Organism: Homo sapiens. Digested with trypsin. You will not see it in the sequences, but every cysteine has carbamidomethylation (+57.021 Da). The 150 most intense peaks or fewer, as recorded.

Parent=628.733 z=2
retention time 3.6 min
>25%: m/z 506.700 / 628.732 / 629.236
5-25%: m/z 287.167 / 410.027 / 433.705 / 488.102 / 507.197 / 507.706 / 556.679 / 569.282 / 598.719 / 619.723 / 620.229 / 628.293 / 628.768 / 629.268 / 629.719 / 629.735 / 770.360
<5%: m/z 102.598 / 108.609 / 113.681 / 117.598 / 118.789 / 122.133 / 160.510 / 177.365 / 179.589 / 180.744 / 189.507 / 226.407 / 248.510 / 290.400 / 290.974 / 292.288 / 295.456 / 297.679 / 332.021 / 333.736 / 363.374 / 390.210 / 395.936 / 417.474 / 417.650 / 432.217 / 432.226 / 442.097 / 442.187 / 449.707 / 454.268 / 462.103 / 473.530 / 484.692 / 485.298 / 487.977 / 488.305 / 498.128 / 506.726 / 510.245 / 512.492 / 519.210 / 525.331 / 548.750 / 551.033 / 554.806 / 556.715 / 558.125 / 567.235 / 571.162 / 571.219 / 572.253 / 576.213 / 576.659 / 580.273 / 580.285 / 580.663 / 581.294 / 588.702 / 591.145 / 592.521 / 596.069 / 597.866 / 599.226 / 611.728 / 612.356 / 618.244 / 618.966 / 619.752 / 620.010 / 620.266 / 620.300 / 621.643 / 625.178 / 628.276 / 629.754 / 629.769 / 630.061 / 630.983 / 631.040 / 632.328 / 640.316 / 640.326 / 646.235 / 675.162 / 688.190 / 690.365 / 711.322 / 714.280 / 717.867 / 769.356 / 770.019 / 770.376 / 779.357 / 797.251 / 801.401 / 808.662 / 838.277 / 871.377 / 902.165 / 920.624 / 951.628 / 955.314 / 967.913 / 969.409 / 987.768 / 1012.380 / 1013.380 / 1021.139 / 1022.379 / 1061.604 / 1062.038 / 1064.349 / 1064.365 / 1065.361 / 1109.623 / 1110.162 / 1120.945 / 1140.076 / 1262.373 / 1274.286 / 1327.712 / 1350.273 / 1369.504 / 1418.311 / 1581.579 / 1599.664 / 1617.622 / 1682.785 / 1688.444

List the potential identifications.
DEY(ph)EAHQER, 99%

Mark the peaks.
432.217 (y3) | 488.102 (b3) | 506.700 (y7(2+)) | 507.197 (y7(2+)+i) | 569.282 (y4) | 571.219 (y8(2+)) | 619.723 (precursor-H2O(2+)) | 620.229 (precursor-H2O(2+)+i) | 628.732 (precursor(2+)) | 629.236 (precursor(2+)+i) | 629.735 (precursor(2+)+2i) | 640.316 (y5) | 688.190 (b5) | 769.356 (y6) | 1012.380 (y7) | 1013.380 (y7+i) | 1064.349 (b8-H2O) | 1065.361 (b8-H2O+i)

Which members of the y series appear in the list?
y3, y4, y5, y6, y7 and y8.

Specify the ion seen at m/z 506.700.
m/z 506.700: y7(2+), the last 7 residues (YEAHQER), charge 2+.

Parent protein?
E3 ubiquitin-protein ligase RING2 (RNF2, Q99496), residues 118 to 126.